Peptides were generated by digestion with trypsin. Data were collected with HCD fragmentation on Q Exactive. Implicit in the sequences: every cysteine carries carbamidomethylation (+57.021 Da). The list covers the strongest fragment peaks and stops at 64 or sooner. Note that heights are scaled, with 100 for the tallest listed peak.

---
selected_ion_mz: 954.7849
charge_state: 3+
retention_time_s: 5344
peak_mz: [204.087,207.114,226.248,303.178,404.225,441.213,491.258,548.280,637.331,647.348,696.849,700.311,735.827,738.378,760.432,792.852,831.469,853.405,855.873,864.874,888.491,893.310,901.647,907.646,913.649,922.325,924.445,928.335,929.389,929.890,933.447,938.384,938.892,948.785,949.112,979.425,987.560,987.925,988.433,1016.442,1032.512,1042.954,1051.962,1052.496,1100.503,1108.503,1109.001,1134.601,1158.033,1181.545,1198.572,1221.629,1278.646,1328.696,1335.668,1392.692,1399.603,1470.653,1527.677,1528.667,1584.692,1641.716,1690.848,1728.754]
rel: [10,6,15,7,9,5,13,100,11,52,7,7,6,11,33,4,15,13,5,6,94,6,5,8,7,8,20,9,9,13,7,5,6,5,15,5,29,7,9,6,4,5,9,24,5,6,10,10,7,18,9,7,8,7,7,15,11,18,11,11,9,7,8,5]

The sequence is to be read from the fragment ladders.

Precursor neutral mass is 2861.333 Da (m/z 954.7849, charge state 3+).

The y ladder begins at 19.018 (water plus a proton) and is read from the C-terminus:
y2 303.178: +284.160 = possibly Q + R
y3 404.225: +101.047 = T
y4 491.258: +87.033 = S
y5 548.280: +57.022 = G
y6 647.348: +99.068 = V
y7 760.432: +113.084 = L/I
y8 831.469: +71.037 = A
y9 888.491: +57.022 = G
y10 987.560: +99.069 = V
y11 1134.601: +147.041 = M(+15.99)
y12 1221.629: +87.028 = S
y13 1278.646: +57.017 = G
y14 1335.668: +57.022 = G
y15 1392.692: +57.024 = G
MH+ minus the last y ion: 1469.65 = an unresolved gap

From the N-terminus, the b series, with one proton (1.007) as its origin:
b ion 637.331: +636.324 = an unresolved gap
b ion 738.378: +101.047 = T
b ion 853.405: +115.027 = D
b ion 924.445: +71.040 = A
b ion 1052.496: +128.051 = Q
b ion 1181.545: +129.049 = E
b ion 1399.603: +218.058 = possibly A + M(+15.99), or M + S
b ion 1470.653: +71.050 = A
b ion 1527.677: +57.024 = G
b ion 1584.692: +57.015 = G
b ion 1641.716: +57.024 = G
b ion 1728.754: +87.038 = S

Combined: [gap 636.324]TDAQE[gap 218.058]AGGGSM(ox)VGALVGST[gap 284.160]. These steps give only the mass of each gap. L is written for L/I.

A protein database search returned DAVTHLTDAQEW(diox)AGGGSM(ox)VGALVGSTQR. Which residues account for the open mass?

Gap 636.324 -> DAVTHL (636.323)
Gap 218.058 -> W(diox) (218.069)
Gap 284.160 -> QR (284.160)
Total: 2861.325 Da calculated, 2861.333 Da from the precursor.

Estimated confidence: good, 90%
Explained peaks:
| m/z | ion |
|---|---|
| 303.18 | y2+ |
| 404.23 | y3+ |
| 491.26 | y4+ |
| 548.28 | y5+ |
| 637.33 | b6+ |
| 647.35 | y6+ |
| 696.85 | y15++ |
| 700.31 | b12++ |
| 735.83 | b13++ |
| 738.38 | b7+ |
| 760.43 | y7+ |
| 792.85 | b15++ |
| 831.47 | y8+ |
| 853.41 | b8+ |
| 855.87 | b17-H2O++ |
| 864.87 | b17++ |
| 888.49 | y9+ |
| 924.45 | b9+ |
| 929.39 | b18-H2O++ |
| 929.89 | b18-NH3++ |
| 933.45 | precursor-CH4SO+++ |
| 948.79 | precursor-H2O+++ |
| 949.11 | precursor-NH3+++ |
| 979.43 | b19-NH3++ |
| 987.56 | y10+ |
| 987.93 | b19++ |
| 988.43 | b19++ isotope |
| 1016.44 | b20++ |
| 1042.95 | b21-H2O++ |
| 1051.96 | b21++ |
| 1052.50 | b10+ |
| 1108.50 | b22++ |
| 1109.00 | b22++ isotope |
| 1134.60 | y11+ |
| 1158.03 | b23++ |
| 1181.55 | b11+ |
| 1221.63 | y12+ |
| 1278.65 | y13+ |
| 1328.70 | y15-CH4SO+ |
| 1335.67 | y14+ |
| 1392.69 | y15+ |
| 1399.60 | b12+ |
| 1470.65 | b13+ |
| 1527.68 | b14+ |
| 1528.67 | b14+ isotope |
| 1584.69 | b15+ |
| 1641.72 | b16+ |
| 1728.75 | b17+ |